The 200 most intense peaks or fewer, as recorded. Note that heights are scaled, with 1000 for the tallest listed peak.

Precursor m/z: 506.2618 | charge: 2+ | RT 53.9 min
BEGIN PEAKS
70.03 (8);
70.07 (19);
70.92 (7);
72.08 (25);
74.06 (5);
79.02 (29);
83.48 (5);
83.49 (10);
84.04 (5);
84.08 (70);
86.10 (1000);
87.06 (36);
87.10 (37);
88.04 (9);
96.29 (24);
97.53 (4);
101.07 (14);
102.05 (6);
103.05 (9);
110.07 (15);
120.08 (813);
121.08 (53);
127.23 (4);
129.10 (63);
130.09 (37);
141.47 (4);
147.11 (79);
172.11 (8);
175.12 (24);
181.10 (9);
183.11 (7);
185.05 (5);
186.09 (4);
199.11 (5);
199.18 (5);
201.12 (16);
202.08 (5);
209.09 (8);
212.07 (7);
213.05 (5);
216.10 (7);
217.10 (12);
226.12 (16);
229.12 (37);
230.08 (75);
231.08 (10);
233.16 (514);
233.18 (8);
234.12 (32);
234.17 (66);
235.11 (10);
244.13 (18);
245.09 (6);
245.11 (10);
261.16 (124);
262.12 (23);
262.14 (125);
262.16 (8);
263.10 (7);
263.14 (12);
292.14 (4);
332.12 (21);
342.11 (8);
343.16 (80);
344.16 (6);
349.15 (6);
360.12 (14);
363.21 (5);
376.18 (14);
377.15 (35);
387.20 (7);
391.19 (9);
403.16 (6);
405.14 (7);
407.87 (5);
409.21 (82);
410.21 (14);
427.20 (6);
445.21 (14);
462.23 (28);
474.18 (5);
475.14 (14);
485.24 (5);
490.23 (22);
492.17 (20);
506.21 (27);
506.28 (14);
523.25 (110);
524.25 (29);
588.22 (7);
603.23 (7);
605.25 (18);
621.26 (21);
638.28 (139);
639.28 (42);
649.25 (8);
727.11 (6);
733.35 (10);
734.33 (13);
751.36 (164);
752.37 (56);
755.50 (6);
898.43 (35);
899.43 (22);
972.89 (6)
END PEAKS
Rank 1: LFIDNFDK
Certainty: confident, 99%
PTMs: none
Chemical formula: C48H70N10O14
Precursor mass error: +1.7 ppm
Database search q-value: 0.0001
From protein: Phosphoenolpyruvate carboxykinase (ATP) (pckA, Q8X733)
Location: 516-523
Organism: Escherichia coli
Precursor neutral mass: 1010.509 Da
Explained peaks: 147.11 is y(1)+; 262.14 is y(2)+; 409.21 is y(3)+; 523.25 is y(4)+; 638.28 is y(5)+; 751.36 is y(6)+; 376.18 is y(6)++; 898.43 is y(7)+; 261.16 is b(2)+; 129.10 is y(1)-H2O+; 130.09 is y(1)-NH3+; 244.13 is y(2)-H2O+; 245.11 is y(2)-NH3+; 391.19 is y(3)-H2O+; 734.33 is y(6)-NH3+; 233.16 is a(2)+; 201.12 is int(ID-CO); 202.08 is int(DN-CO); 229.12 is int(ID); 230.08 is int(DN); 234.12 is int(NF-CO); 235.11 is int(FD-CO); 262.12 is int(NF); 263.10 is int(FD); 343.16 is int(IDN); 377.15 is int(DNF); 490.23 is int(FIDN); 84.08 is imm K-NH3; 86.10 is imm L/I; 87.06 is imm N; 88.04 is imm D; 120.08 is imm F; 87.10 is imm L/I iso1; 121.08 is imm F iso1; 231.08 is int(DN) iso1; 234.17 is a(2)+ iso1; 262.16 is b(2)+ iso1; 263.14 is y(2)+ iso1; 344.16 is int(IDN) iso1; 410.21 is y(3)+ iso1; 524.25 is y(4)+ iso1; 639.28 is y(5)+ iso1; 752.37 is y(6)+ iso1; 899.43 is y(7)+ iso1

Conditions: Sample origin: Escherichia coli. Digestion protease: trypsin. The instrument was Q Exactive, and the fragmentation method was HCD.